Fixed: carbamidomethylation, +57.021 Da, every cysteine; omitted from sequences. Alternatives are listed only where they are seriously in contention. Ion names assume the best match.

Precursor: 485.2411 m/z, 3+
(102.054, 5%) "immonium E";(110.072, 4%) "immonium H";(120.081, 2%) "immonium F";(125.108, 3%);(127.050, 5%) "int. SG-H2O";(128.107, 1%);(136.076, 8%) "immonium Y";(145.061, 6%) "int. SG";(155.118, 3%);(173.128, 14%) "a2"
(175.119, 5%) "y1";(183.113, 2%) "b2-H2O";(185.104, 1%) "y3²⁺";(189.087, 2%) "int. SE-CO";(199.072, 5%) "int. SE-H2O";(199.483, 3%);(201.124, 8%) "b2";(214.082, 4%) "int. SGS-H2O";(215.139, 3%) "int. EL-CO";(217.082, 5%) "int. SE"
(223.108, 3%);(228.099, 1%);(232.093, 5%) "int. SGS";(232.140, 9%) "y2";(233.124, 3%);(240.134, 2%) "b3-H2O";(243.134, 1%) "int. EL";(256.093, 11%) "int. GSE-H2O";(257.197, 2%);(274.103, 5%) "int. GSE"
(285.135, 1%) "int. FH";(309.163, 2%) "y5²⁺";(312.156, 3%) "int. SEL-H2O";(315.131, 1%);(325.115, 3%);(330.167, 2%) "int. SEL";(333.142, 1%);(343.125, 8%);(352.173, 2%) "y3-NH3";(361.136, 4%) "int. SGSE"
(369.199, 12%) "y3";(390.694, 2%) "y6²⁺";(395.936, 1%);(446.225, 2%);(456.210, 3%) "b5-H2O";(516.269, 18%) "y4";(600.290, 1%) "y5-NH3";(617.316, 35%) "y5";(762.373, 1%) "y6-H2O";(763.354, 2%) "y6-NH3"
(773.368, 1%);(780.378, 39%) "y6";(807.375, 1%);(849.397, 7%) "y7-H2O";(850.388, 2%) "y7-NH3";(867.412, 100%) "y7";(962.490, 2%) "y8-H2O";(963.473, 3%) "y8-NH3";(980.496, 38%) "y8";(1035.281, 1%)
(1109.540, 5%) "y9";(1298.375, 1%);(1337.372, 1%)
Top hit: LSGSELSYTFHGR
Confidence: almost certain
PTMs: none
Matched intensity: 91%
Backbone bonds with an ion: 10 of 12
Observed mass: 1452.701 Da
Residues whose order the peaks leave open: L1-S2, G3-S4

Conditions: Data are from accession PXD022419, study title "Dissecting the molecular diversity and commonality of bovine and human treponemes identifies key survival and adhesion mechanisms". Sample details: organism: Treponema phagedenis; material: cell pellet. Protease: trypsin. Acquired on Q Exactive.